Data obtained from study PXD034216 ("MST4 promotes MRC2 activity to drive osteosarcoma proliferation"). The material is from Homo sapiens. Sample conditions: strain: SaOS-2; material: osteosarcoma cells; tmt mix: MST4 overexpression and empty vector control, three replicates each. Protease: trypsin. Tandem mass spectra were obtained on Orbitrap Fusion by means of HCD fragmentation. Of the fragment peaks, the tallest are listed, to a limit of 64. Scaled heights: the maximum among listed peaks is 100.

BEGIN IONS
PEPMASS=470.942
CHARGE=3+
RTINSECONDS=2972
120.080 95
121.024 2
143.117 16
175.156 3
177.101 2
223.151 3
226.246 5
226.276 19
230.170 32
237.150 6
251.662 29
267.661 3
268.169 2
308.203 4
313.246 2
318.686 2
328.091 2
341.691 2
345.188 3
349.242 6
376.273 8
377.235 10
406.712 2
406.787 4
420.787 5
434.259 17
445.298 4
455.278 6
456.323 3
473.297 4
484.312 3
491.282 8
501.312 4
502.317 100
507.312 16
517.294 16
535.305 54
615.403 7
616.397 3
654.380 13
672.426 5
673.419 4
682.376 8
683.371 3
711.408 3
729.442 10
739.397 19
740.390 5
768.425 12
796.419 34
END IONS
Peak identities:
* 376.273 = y1 +K(+229.16)
* 445.298 = y2 +S(-18.01)
* 223.151 = y2++
* 502.317 = y3 +G
* 251.662 = y3++
* 615.403 = y4 +L
* 308.203 = y4++
* 672.426 = y5 +G
* 729.442 = y6 +G
* 377.235 = b1 +(+229.16)-F
* 434.259 = b2 +G
* 535.305 = b3 +T
* 682.376 = b4 +F
* 739.397 = b5 +G
* 796.419 = b6 +G
* 484.312 = y3-H2O
* 517.294 = b3-H2O
* 349.242 = a1
* 507.312 = a3
* 654.380 = a4
* 768.425 = a6
* 120.080 = immonium F
* 230.170 = cleaved tag
Top candidate: (+229.16)-FGTFGGLGS(-18.01)K(+229.16) (probable, 90%)
Modifications: a TMT 6/10/11-plex tag on the N-terminus, dehydration on S9 and a TMT 6/10/11-plex tag on K10
Bonds covered: 9 of 9
Source protein: Neuroblast differentiation-associated protein AHNAK (AHNAK, Q09666)
Protein positions: 5822-5831
Observed mass: 1409.804 Da